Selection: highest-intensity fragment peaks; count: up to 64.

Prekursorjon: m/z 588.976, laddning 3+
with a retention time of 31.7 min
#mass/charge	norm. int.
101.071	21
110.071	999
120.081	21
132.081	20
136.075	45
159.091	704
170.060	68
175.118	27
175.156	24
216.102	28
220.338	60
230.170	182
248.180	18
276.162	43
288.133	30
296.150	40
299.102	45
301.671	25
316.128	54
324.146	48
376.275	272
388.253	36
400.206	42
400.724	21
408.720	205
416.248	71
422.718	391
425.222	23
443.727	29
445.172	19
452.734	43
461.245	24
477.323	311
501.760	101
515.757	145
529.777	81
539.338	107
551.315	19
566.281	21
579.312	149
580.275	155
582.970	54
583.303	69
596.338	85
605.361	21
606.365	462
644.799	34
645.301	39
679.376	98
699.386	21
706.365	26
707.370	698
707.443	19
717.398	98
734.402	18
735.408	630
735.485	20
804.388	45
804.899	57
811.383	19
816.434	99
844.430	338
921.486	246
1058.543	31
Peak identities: {"376.275": "y1", "477.323": "y2", "606.365": "y3", "735.408": "y4", "921.486": "y5", "461.245": "y5^2", "1058.543": "y6", "529.777": "y6^2", "416.248": "b1", "579.312": "b2", "707.370": "b3", "844.430": "b4", "422.718": "b4^2", "515.757": "b5^2", "580.275": "b6^2", "644.799": "b7^2", "717.398": "y4-H2O", "452.734": "y5-NH3^2", "388.253": "a1", "551.315": "a2", "679.376": "a3", "816.434": "a4", "582.970": "prec-H2O^3", "583.303": "prec-NH3^3", "288.133": "int(WE-CO)", "296.150": "int(HW-CO)", "316.128": "int(WE)", "324.146": "int(HW)", "445.172": "int(WEE)", "101.071": "imm Q", "110.071": "imm H", "136.075": "imm Y", "159.091": "imm W", "230.170": "whole tag", "645.301": "b7^2 13C"}
Proposed peptide: [TMT6plex]-WYQHWEETK[TMT6plex]
Match confidence: 99%
Competing matches: none close
Explained intensity: 84%
Source protein: Valine--tRNA ligase (valS, A0ABX6NJ08)
Protein positions: 19-27
Precursor neutral mass: 1763.906 Da
Order not shown by the fragments: none

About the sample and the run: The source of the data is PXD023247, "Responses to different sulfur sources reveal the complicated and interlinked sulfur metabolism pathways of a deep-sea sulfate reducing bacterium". Sample from Oceanidesulfovibrio marinus. Peptides were produced with trypsin as the protease. Mass spectrometer: Q Exactive Plus. Fragmentation method: HCD.